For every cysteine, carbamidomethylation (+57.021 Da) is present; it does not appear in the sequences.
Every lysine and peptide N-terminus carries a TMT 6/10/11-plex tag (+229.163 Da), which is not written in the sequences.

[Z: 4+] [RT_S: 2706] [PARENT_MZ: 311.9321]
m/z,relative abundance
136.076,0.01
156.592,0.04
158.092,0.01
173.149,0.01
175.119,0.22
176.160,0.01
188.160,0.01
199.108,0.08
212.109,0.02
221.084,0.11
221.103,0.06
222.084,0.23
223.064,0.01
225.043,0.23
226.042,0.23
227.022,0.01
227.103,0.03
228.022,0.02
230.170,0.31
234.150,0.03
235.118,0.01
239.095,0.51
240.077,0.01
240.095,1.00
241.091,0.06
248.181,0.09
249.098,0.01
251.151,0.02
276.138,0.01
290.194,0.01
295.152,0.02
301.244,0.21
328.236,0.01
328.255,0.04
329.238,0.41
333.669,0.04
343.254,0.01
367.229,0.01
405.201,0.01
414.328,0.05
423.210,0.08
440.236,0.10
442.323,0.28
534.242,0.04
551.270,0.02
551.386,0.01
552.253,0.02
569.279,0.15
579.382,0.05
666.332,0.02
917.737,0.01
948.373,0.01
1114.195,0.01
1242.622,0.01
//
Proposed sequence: VLHPEQHR 99%
PTMs: only the fixed ones
Molecular formula: C52[13C]4H90N17[15N]O14
Theoretical neutral mass: 1243.6988 Da
Error: +0.4 ppm
Intensity explained: 41%
Source protein: DNA (cytosine-5)-methyltransferase 1 (DNMT1, P26358)
Residues: 1539-1546
Protein's organism: Homo sapiens
Observed mass: 1243.699 Da
Order taken from the database: none
Identified fragments:
m/z 175.12: y1 +R
m/z 156.59: y2++ +H
m/z 440.24: y3 +Q
m/z 569.28: y4 +E
m/z 666.33: y5 +P
m/z 333.67: y5++
m/z 329.24: b1 +V
m/z 442.32: b2 +L
m/z 579.38: b3 +H
m/z 290.19: b3++
m/z 158.09: y1-NH3
m/z 295.15: y2-NH3
m/z 423.21: y3-NH3
m/z 212.11: y3-NH3++
m/z 551.27: y4-H2O
m/z 552.25: y4-NH3
m/z 276.14: y4-H2O++
m/z 301.24: a1
m/z 414.33: a2
m/z 551.39: a3
m/z 230.17: intact tag

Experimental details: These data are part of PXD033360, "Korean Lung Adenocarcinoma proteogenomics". The sample originates from Homo sapiens. Sample details: material: lung tissue; clinical group: never-smoker lung adenocarcinoma without EGFR or ALK alteration; extract: tryptic peptides, high-pH reversed-phase fraction, global proteome; fraction: 12. The protease here was trypsin. The mass spectrometer used was Q Exactive, with HCD as the fragmentation method.